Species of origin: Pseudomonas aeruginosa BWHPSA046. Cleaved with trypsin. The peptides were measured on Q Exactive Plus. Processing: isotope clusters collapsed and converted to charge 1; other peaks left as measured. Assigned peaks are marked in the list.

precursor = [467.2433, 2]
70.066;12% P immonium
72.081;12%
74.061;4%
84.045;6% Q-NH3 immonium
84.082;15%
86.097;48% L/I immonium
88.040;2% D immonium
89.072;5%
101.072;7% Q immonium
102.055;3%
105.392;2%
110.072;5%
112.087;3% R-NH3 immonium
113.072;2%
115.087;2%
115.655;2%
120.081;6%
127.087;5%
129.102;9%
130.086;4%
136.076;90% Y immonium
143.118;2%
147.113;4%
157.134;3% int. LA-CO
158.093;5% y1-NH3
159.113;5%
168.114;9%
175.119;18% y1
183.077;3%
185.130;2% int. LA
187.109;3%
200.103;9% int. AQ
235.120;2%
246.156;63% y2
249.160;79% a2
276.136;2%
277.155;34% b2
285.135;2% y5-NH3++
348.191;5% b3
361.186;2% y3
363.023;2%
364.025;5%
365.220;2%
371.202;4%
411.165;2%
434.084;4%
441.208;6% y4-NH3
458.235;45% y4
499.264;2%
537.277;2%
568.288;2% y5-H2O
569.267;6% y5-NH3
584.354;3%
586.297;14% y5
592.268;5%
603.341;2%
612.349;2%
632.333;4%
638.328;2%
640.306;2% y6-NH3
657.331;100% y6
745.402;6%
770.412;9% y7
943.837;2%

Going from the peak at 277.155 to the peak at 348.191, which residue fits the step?
The gap equals 71.036 and corresponds to alanine (A), which has a residue mass of 71.037.

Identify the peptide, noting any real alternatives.
YLAQPDAR (high)

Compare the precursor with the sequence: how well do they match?
Error in ppm: +0.5 (calculated m/z 467.2431).

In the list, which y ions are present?
y1, y2, y3, y4, y5, y6 and y7.

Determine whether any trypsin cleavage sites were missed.
There are none.